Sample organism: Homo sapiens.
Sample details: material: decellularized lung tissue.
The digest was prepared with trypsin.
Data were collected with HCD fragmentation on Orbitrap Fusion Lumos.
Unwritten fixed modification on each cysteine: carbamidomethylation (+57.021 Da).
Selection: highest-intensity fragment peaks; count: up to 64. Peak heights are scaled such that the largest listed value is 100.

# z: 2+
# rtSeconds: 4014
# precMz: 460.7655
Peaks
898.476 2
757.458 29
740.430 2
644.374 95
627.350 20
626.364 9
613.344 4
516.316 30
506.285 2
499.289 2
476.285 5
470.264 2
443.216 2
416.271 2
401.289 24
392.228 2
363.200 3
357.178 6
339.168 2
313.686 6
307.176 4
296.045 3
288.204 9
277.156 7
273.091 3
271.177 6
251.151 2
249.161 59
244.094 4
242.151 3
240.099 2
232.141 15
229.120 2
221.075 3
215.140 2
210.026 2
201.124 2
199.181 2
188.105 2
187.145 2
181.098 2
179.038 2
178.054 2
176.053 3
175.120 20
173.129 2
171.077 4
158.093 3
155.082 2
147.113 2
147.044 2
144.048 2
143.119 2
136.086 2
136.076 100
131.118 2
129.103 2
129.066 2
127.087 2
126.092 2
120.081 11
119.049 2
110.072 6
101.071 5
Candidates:
1) YLQDILR (very high, 99%)
Theoretical neutral mass: 919.5127 Da | Mass error: +4.0 ppm | Share of listed intensity explained: 79% | Bond coverage: 6 of 6 | Peptide ends: one end was not made by the enzyme | Stretches of unproven order: none
Explained peaks:
  101.071 immonium Q
  136.076 immonium Y
  158.093 y1-NH3
  175.120 y1
  201.124 internal-DI-CO
  229.120 internal-DI
  242.151 internal-LQ
  244.094 internal-QD
  249.161 a2
  271.177 y2-NH3
  277.156 b2
  288.204 y2
  313.686 y5-H2O^2
  357.178 internal-LQD
  401.289 y3
  470.264 internal-LQDI
  499.289 y4-NH3
  516.316 y4
  626.364 y5-H2O
  627.350 y5-NH3
  644.374 y5
  740.430 y6-NH3
  757.458 y6